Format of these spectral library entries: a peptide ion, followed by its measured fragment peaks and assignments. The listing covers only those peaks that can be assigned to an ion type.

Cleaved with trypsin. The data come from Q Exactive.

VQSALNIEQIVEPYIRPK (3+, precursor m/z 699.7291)
(136.075; 30) [immonium Y]
(147.113; 15) [y1]
(185.165; 15) [IV-CO internal]
(200.139; 15) [a2]
(201.123; 20) [VE-CO internal]
(211.107; 28) [b2-NH3]
(213.160; 8) [IV internal]
(228.134; 59) [b2]
(229.118; 11) [VE internal]
(315.167; 4) [b3]
(326.171; 4) [VEP internal]
(341.220; 4) [LNI internal]
(353.181; 5) [IEQ-H2O internal]
(371.193; 4) [IEQ internal]
(386.202; 11) [b4]
(387.236; 14) [y6++]
(400.265; 5) [y3]
(470.260; 5) [LNIE internal]
(482.261; 4) [b5-NH3]
(485.236; 4) [NIEQ internal]
(499.287; 6) [b5]
(513.349; 4) [y4]
(613.327; 5) [b6]
(773.465; 100) [y6]
(799.944; 4) [y13++]
(902.506; 46) [y7]
(927.008; 4) [y16-NH3++]
(935.526; 12) [y16++]
(983.513; 5) [b9]
(1001.577; 57) [y8]
(1114.657; 23) [y9]
(1242.718; 17) [y10]
(1371.758; 19) [y11]
ID confidence: 99%

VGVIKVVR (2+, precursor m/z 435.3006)
(157.097; 20) [b2]
(157.108; 2) [y1-H2O]
(158.092; 3) [y1-NH3]
(175.119; 27) [y1]
(185.165; 11) [VI-CO internal]
(213.159; 3) [VI internal]
(228.170; 2) [a3]
(242.186; 7) [IK internal]
(251.178; 6) [y4++]
(256.165; 31) [b3]
(270.180; 3) [GVI internal]
(274.186; 8) [y2]
(307.720; 23) [y5++]
(341.254; 6) [a4]
(357.254; 15) [y6++]
(369.249; 2) [b4]
(373.255; 39) [y3]
(385.765; 78) [y7++]
(426.293; 2) [prec-H2O++]
(484.323; 4) [y4-NH3]
(497.343; 2) [b5]
(501.350; 100) [y4]
(596.414; 4) [b6]
(597.408; 5) [y5-NH3]
(614.433; 94) [y5]
(696.478; 1) [y6-NH3]
(713.501; 18) [y6]
(753.497; 3) [y7-NH3]
(770.523; 46) [y7]
ID confidence: 99%